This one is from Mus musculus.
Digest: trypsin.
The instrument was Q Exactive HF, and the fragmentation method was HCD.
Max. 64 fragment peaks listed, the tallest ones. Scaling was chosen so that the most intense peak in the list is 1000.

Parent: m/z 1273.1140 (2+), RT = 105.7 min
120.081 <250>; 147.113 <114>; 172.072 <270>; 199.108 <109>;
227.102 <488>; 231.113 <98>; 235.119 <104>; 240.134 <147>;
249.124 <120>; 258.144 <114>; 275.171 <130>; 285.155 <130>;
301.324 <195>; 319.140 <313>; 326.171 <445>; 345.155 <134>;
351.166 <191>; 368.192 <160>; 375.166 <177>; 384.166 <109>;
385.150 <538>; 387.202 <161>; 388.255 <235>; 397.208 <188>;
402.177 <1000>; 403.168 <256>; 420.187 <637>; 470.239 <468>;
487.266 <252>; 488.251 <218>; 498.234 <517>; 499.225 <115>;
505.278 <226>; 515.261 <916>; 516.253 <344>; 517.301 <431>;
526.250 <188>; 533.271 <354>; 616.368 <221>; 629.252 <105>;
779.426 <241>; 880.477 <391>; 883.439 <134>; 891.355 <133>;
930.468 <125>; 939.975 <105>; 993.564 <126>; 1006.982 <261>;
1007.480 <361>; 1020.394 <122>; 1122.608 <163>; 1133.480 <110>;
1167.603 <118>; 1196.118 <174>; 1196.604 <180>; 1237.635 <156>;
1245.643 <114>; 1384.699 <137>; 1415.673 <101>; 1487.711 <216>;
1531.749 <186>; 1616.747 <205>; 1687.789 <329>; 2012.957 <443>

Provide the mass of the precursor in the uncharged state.
It is 2544.213 Da, since (m/z − 1.00728) × 2 gives that value.

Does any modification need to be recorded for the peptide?
Modifications to report: none.

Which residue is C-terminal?
Lysine (K).

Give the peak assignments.
ion	m/z
y1 +K	147.113
y2 +Q	275.171
y3 +L	388.255
y4 +E	517.301
y5 +V	616.368
y6 +Y	779.426
y7 +T	880.477
y8 +I	993.564
y9 +E	1122.608
y10 +D	1237.635
y11 +F	1384.699
y12 +C	1487.711
y13 +E	1616.747
y14 +A	1687.789
y17 +PEV	2012.957
y17^2+	1006.982
b2 +GN	172.072
b3 +F	319.140
b4 +T	420.187
b5 +L	533.271
y2-17	258.144
b4-18	402.177
b5-18	515.261
a5	505.278
internal PE-28	199.108
internal PE	227.102
internal FT-18	231.113
internal FT	249.124
internal PEV	326.171
internal PEVA	397.208
internal PEVAE	526.250
imm F	120.081
y17^2+ M+1	1007.480

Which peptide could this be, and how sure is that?
1. GNFTLPEVAECFDEITYVELQK (99%)

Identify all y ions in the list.
y1, y2, y3, y4, y5, y6, y7, y8, y9, y10, y11, y12, y13, y14 and y17.

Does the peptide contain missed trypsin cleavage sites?
No.

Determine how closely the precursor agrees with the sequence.
The m/z calculates to 1273.1120, so the error is +1.6 ppm.

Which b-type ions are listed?
b2, b3, b4 and b5.